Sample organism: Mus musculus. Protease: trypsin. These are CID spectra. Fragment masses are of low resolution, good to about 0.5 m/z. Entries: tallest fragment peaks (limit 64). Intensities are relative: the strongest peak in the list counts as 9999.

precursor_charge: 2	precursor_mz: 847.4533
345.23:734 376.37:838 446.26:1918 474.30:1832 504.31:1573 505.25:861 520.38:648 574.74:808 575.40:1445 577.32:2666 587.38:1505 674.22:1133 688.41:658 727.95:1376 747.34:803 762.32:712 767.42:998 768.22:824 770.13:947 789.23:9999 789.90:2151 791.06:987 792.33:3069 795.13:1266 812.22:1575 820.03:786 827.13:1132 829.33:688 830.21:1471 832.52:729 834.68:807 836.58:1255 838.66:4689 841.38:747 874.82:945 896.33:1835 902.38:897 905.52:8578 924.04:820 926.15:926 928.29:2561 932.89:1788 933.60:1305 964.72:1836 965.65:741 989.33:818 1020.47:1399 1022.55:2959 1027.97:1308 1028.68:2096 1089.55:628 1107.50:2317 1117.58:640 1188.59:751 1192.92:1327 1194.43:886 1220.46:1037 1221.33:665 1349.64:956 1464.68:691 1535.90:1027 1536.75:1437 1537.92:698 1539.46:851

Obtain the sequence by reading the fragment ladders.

The neutral mass calculated from the precursor m/z 847.4533 and charge 2+ is 1692.892 Da.

The y-ion series, read from the C-terminus, with a start of 19.018 (water plus a proton):
y1 376.37: +357.35 = K(+229.16)
y3 520.38: +144.01 = perhaps G + S (order unknown)
y4 577.32: +56.94 = G
y6 792.33: +215.01 = perhaps N + T, or Q + S (order unknown)
y7 905.52: +113.19 = L/I
y8 1020.47: +114.95 = D
y9 1107.50: +87.03 = S
y10 1220.46: +112.96 = L/I
y11 1349.64: +129.18 = E
From: last y ion; to: whole peptide (MH+); difference: 344.26 = D with the terminal +229.16

The b series is read from the N-terminus and starts from a proton (1.007):
b1 345.23: +344.22 = D with the terminal +229.16
b2 474.30: +129.07 = E
b3 587.38: +113.08 = L/I
b4 674.22: +86.84 = S
b5 789.23: +115.01 = D
b6 902.38: +113.15 = L/I
b7 989.33: +86.95 = S
b8 1117.58: +128.25 = Q

Combined: [TMT6plex]-DELSDLSQG(144.01 Da)K[TMT6plex]. These steps give only the mass of each gap. Read L as L or I.

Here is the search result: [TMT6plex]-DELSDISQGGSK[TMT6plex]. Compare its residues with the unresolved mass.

Gap 144.01 -> GS (144.053)
Whole peptide: calculated 1692.894 Da, measured 1692.892.

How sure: 0.99
Peak labels:
* 376.37 = y1
* 520.38 = y3
* 577.32 = y4
* 792.33 = y6
* 905.52 = y7
* 1020.47 = y8
* 1107.50 = y9
* 1220.46 = y10
* 1349.64 = y11
* 345.23 = b1
* 474.30 = b2
* 587.38 = b3
* 674.22 = b4
* 789.23 = b5
* 902.38 = b6
* 989.33 = b7
* 1117.58 = b8
* 688.41 = y5-NH3
* 446.26 = a2 or y2-NH3
* 838.66 = precursor-H2O++
* 1221.33 = y10 isotope